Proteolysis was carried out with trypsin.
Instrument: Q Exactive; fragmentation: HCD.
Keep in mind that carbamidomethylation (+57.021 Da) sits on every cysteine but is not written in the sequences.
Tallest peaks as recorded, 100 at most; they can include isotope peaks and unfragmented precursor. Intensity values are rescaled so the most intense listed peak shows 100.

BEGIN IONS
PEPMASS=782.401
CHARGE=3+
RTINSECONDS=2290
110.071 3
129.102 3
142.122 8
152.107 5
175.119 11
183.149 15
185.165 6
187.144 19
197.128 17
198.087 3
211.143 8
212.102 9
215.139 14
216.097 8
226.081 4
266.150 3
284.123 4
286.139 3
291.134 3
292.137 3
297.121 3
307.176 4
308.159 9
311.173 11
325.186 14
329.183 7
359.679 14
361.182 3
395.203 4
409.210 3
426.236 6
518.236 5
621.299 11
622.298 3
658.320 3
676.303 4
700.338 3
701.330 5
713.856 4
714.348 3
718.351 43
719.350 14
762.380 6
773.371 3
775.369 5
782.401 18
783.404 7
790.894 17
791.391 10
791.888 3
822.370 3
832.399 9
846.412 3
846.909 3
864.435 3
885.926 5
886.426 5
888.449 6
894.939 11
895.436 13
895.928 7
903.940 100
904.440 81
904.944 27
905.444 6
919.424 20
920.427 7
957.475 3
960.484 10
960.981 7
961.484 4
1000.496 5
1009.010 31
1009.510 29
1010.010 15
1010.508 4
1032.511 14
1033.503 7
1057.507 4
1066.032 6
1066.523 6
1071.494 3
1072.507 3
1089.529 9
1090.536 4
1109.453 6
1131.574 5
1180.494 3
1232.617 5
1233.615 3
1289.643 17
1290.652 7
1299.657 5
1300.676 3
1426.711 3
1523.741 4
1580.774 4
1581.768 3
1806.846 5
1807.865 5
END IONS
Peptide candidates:
1. LTNPLPEGPHGTVISNPPYGER	confident
Chemical formula: C104H161N29O33 | Calculated monoisotopic mass: 2344.1812 Da | Explained intensity: 82% | Backbone bonds with an ion: 17 of 21 | Stretches of unproven order: L1-T2, P6-E7, P18-Y19, G20-E21
Identified fragments:
110.071	immonium H
175.119	y1
183.149	int. PL-CO
187.144	a2
197.128	b2-H2O
198.087	int. TN-H2O
211.143	int. PL
212.102	int. NP
215.139	b2
216.097	int. TN
284.123	int. PEG
311.173	b3-H2O
325.186	int. NPL
329.183	b3
359.679	y6++
361.182	y3
395.203	int. HGTV
409.210	b4-NH3
426.236	b4
518.236	int. PEGPH
621.299	y5
622.298	y5 13C
700.338	y6-H2O
701.330	y6-NH3
713.856	y13++
718.351	y6
719.350	y6 13C
762.380	y14++
782.401	parent+++
790.894	y15++
791.391	y15++ 13C
791.888	y15++ 13C2
832.399	y7
846.412	y16-H2O++
846.909	y16-H2O++ 13C
894.939	y17-H2O++
895.436	y17-H2O++ 13C
903.940	y17++
904.440	y17++ 13C
904.944	y17++ 13C2
905.444	y17++ 13C3
919.424	y8
920.427	y8 13C
960.484	y18++
960.981	y18++ 13C
961.484	y18++ 13C2
1000.496	y19-NH3++
1009.010	y19++
1009.510	y19++ 13C
1010.010	y19++ 13C2
1010.508	y19++ 13C3
1032.511	y9
1057.507	y20-NH3++
1066.032	y20++
1131.574	y10
1232.617	y11
1233.615	y11 13C
1289.643	y12
1290.652	y12 13C
1426.711	y13
1523.741	y14
1580.774	y15
1581.768	y15 13C